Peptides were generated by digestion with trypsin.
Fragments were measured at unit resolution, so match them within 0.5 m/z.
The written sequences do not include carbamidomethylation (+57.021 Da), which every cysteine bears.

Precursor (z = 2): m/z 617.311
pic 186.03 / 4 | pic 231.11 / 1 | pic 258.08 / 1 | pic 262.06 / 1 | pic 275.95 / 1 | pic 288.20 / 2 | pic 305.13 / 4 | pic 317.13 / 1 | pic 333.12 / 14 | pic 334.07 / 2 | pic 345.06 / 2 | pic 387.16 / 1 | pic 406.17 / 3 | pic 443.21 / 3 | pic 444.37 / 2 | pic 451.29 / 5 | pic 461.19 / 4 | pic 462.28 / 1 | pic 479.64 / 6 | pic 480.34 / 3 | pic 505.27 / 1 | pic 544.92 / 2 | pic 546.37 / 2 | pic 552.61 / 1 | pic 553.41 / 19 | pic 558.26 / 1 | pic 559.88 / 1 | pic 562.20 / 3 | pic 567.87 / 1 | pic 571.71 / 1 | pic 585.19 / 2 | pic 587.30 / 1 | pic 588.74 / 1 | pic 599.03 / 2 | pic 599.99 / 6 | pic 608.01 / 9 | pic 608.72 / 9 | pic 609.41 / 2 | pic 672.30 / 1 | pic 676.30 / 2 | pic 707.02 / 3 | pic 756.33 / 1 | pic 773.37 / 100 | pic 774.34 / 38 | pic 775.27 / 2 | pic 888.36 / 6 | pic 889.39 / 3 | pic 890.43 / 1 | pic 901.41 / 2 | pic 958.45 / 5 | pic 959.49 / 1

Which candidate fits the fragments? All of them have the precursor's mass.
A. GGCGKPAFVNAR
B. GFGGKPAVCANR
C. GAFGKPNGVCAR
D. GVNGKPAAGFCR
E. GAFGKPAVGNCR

(C)
b and y ions matched in the spectrum: 7 for A, 2 for B, 17 for C, 2 for D and 13 for E.

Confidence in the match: firm, 99%
Peak assignments:
406.17  y3+
562.20  y5+
676.30  y6+
773.37  y7+
901.41  y8+
451.29  y8++
958.45  y9+
479.64  y9++
553.41  y10++
333.12  b4+
461.19  b5+
443.21  b5-H2O+
305.13  a4+
608.01  p-H2O++
462.28  b5+ isotope
774.34  y7+ isotope
959.49  y9+ isotope